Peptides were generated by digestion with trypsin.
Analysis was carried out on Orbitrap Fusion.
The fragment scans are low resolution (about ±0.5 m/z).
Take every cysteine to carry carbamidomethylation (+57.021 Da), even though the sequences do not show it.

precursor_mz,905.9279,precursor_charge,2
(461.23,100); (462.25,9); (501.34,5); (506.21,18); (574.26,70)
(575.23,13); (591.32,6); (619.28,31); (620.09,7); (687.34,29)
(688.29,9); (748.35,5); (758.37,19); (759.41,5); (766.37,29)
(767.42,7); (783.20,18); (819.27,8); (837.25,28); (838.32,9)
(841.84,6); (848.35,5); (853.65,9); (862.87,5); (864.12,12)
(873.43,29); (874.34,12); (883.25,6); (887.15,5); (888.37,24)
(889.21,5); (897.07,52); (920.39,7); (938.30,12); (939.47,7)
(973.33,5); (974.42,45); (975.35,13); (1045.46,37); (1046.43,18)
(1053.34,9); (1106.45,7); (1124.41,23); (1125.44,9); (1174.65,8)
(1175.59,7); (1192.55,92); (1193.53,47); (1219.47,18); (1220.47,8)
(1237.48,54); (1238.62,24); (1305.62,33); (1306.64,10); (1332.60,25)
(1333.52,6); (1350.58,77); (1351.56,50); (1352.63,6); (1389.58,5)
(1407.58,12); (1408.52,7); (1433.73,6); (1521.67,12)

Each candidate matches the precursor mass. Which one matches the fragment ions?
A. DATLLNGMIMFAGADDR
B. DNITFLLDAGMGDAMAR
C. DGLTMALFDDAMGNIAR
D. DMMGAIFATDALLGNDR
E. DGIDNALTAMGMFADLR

Answer: D

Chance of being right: 0.99
Ion assignments: 461.23 = y4, 462.25 = y4 isotope, 506.21 = b5, 574.26 = y5, 575.23 = y5 isotope, 591.32 = a6, 619.28 = b6, 620.09 = b6 isotope, 687.34 = y6, 688.29 = y6 isotope, 748.35 = b7-H2O, 758.37 = y7, 759.41 = y7 isotope, 766.37 = b7, 767.42 = b7 isotope, 819.27 = b8-H2O, 837.25 = b8, 838.32 = b8 isotope, 848.35 = y16^2+, 873.43 = y8, 874.34 = y8 isotope, 897.07 = precursor-H2O^2+, 920.39 = b9-H2O, 938.30 = b9, 939.47 = b9 isotope, 974.42 = y9, 975.35 = y9 isotope, 1045.46 = y10, 1046.43 = y10 isotope, 1053.34 = b10, 1106.45 = b11-H2O, 1124.41 = b11, 1125.44 = b11 isotope, 1174.65 = y11-H2O, 1192.55 = y11, 1193.53 = y11 isotope, 1219.47 = b12-H2O, 1220.47 = b12-H2O isotope, 1237.48 = b12, 1238.62 = b12 isotope, 1305.62 = y12, 1306.64 = y12 isotope, 1332.60 = b13-H2O, 1333.52 = b13-H2O isotope, 1350.58 = b13, 1351.56 = b13 isotope, 1389.58 = b14-H2O, 1407.58 = b14, 1408.52 = b14 isotope, 1433.73 = y14, 1521.67 = b15